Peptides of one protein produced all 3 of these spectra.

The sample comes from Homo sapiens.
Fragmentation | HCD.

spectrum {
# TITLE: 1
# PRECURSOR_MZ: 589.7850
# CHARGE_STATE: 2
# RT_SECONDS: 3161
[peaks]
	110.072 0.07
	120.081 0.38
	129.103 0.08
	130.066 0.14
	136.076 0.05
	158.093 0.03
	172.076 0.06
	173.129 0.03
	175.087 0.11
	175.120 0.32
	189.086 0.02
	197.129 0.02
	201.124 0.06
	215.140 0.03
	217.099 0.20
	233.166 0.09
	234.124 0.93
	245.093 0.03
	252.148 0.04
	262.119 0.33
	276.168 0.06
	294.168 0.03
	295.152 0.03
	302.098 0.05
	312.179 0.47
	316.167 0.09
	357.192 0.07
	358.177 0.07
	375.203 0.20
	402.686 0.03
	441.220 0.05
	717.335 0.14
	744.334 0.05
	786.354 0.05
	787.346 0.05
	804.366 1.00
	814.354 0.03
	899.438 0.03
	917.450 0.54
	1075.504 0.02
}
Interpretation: NFISEFEHR
Probability: 99%
Peak annotations: {"804.366": "y6", "234.124": "a2", "917.450": "y7", "312.179": "y2", "120.081": "F immonium", "262.119": "b2", "175.120": "y1", "375.203": "b3", "717.335": "y5", "358.177": "b3-NH3", "357.192": "b3-H2O", "110.072": "H immonium", "201.124": "int IS", "441.220": "y3", "787.346": "y6-NH3", "786.354": "y6-H2O", "158.093": "y1-NH3", "402.686": "y6^2", "245.093": "b2-NH3", "173.129": "int IS-CO", "295.152": "y2-NH3", "899.438": "y7-H2O", "294.168": "y2-H2O"}

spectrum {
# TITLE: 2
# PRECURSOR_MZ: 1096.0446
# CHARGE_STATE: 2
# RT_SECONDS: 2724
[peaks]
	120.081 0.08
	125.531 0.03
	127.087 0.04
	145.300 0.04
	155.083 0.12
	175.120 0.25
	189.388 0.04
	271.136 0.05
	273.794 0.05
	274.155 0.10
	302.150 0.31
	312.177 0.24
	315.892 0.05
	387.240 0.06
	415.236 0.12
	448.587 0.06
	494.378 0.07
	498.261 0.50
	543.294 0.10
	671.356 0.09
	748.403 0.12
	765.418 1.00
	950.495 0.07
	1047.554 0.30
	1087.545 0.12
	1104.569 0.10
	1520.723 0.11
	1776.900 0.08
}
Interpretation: PGFLQQSQNSGPGQPAVWHR
Probability: 99%
Peak annotations: {"765.418": "y6", "498.261": "y3", "302.150": "b3", "1047.554": "y9", "175.120": "y1", "312.177": "y2", "1087.545": "p-NH3^2", "415.236": "b4", "155.083": "b2", "748.403": "y6-NH3", "1520.723": "y14", "1104.569": "y10", "274.155": "a3", "543.294": "b5", "671.356": "b6", "120.081": "F immonium", "950.495": "y8", "387.240": "a4", "127.087": "a2"}

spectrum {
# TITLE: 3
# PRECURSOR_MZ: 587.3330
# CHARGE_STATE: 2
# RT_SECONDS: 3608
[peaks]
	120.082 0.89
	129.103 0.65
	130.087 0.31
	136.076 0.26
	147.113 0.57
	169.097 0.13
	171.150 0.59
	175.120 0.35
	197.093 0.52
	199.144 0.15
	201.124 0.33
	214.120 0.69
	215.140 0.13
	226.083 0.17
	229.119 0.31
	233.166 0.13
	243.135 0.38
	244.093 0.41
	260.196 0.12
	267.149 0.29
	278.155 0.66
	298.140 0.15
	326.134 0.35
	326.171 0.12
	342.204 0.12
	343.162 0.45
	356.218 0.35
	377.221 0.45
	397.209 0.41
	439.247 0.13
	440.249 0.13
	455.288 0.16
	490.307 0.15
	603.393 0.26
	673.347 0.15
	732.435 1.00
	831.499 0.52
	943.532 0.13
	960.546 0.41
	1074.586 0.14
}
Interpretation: VNEVELLVMK
Probability: 99%
Peak annotations: {"732.435": "y6", "214.120": "b2", "278.155": "y2", "129.103": "y1-H2O", "147.113": "y1", "197.093": "b2-NH3", "831.499": "y7", "343.162": "b3", "377.221": "y3", "960.546": "y8", "244.093": "int NE", "243.135": "int EL", "326.134": "b3-NH3", "356.218": "int ELL", "201.124": "int EV-CO", "130.087": "y1-NH3", "229.119": "int EV", "603.393": "y5", "226.083": "int NE-H2O", "455.288": "int VELL", "490.307": "y4", "1074.586": "y9", "215.140": "int EL-CO", "342.204": "int VEL"}

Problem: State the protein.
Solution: 26S proteasome non-ATPase regulatory subunit 13 (PSMD13, Q9UNM6).

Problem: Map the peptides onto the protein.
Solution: PGFLQQSQNSGPGQPAVWHR (5-24), NFISEFEHR (62-70), VNEVELLVMK (304-313).

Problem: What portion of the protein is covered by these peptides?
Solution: covered=39; length=376 residues; coverage=10%